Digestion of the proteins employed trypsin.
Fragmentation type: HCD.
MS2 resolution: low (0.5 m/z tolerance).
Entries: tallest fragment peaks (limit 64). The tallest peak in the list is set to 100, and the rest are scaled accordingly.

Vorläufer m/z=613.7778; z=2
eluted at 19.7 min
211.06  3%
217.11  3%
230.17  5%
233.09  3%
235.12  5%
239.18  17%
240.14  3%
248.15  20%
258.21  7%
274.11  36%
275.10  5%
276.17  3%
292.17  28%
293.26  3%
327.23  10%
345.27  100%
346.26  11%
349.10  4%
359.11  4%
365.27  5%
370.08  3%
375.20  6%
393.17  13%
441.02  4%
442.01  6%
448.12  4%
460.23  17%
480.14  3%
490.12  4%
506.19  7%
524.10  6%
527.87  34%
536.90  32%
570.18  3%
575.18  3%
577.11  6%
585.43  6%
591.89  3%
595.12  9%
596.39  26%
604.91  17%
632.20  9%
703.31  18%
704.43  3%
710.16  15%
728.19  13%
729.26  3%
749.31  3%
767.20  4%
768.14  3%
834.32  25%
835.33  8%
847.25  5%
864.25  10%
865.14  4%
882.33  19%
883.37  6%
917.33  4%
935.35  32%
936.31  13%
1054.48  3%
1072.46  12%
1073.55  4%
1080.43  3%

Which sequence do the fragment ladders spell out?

A precursor at m/z 613.7778 with charge 2+ means a neutral mass of 1225.541 Da.

y ions: C-terminus first, starting mass water plus a proton (19.018):
y2 248.15: +229.13 = tentatively D + N, or K/Q + T, order unknown
y3 345.27: +97.12 = P
y4 460.23: +114.96 = D
y5 575.18: +114.95 = D
y6 632.20: +57.02 = G
y7 703.31: +71.11 = A
y8 834.32: +131.01 = M
y9 935.35: +101.03 = T
y10 1072.46: +137.11 = H
Subtracting the last y ion from MH+: 154.09 = tentatively G + P, order unknown

Series: b; read from: N-terminus; start: a proton (1.007):
b 292.17: +291.16 = tentatively C(+57.02) + M, or K/Q + Y, order unknown
b 393.17: +101.00 = T
b 524.10: +130.93 = M
b 595.12: +71.02 = A
b 767.20: +172.08 = tentatively A + T, or D + G, order unknown
b 882.33: +115.13 = D
b 1080.43: +198.10 = tentatively P + T, or V + V, order unknown
From the final b ion to the full peptide (MH+, water subtracted): 128.11 = K/Q

b 1080.43 plus y 248.15 differs from the neutral mass plus two protons by 101.02 = T

What the steps support is (154.09 Da)HTMAGDDPT(K/Q); they leave the rest open.

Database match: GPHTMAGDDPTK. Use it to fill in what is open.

154.09 = GP (calculated 154.074)
Its calculated mass is 1225.540 Da, and the precursor gives 1225.541.

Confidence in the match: near certain
What each peak is:
- 345.27: y3
- 274.11: b3-H2O
- 527.87: y10-H2O 2+
- 536.90: y10 2+
- 935.35: y9
- 292.17: b3
- 834.32: y8
- 248.15: y2
- 882.33: b9
- 703.31: y7
- 460.23: y4
- 604.91: p-H2O 2+
- 393.17: b4
- 936.31: y9 iso1
- 1072.46: y10
- 327.23: y3-H2O
- 864.25: b9-H2O
- 632.20: y6
- 595.12: b6
- 835.33: y8 iso1
- 506.19: b5-H2O
- 375.20: b4-H2O
- 883.37: b9 iso1
- 524.10: b5
- 585.43: y11 2+
- 230.17: y2-H2O
- 365.27: a4
- 917.33: y9-H2O
- 865.14: b9-H2O iso1
- 767.20: b8
- 1073.55: y10 iso1
- 704.43: y7 iso1
- 575.18: y5
- 1080.43: b11
- 749.31: b8-H2O
- 1054.48: y10-H2O